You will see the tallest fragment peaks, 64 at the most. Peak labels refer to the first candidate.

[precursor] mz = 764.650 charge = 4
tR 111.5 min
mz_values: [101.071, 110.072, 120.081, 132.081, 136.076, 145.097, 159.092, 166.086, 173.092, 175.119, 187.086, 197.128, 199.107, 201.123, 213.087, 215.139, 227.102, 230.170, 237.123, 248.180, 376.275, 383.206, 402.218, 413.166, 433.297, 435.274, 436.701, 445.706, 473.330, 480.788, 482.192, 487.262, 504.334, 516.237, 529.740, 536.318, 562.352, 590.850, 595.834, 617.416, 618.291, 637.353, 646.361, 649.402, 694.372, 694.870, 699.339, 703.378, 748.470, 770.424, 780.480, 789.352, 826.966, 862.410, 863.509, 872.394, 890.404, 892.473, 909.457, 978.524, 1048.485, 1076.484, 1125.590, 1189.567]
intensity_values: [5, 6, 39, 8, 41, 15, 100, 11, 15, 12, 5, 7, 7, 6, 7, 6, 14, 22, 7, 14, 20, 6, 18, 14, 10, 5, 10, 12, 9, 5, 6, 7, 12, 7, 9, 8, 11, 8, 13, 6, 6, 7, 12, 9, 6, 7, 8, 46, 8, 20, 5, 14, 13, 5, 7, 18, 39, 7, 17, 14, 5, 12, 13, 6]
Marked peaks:
- y1 +R, 175.119
- y3 +FI, 435.274
- y4 +T, 536.318
- y5 +I, 649.402
- y6 +V, 748.470
- y8 +DD, 978.524
- y9 +F, 1125.590
- b5^2, 480.788
- b7^2 +TE, 595.834
- b8^2 +T, 646.361
- b9^2 +N, 703.378
- b13^2, 909.457
- b8-H2O^2, 637.353
- b9-H2O^2, 694.372
- b9-NH3^2, 694.870
- int(PEAD), 413.166
- Imm-Q, 101.071
- Imm-F, 120.081
- tag ion, 230.170
Sequence: (tmt)-K(tmt)GMGQTETNPEADLFDDVITFIR
Match confidence: 99%
Chemical formula: C129[13C]8H217N31[15N]2O43S; Share of listed intensity explained: 31%; From protein: Complement component C9 (C9, Q3MHN2); Neutral mass: 3054.571 Da; Residues whose order the peaks leave open: K1-Q5, T6-E7, P10-D13, F21-I22

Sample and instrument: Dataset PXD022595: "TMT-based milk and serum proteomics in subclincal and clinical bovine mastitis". Species: Bos taurus. The sample: material: serum. The proteins underwent trypsin digestion. Instrument = Q Exactive.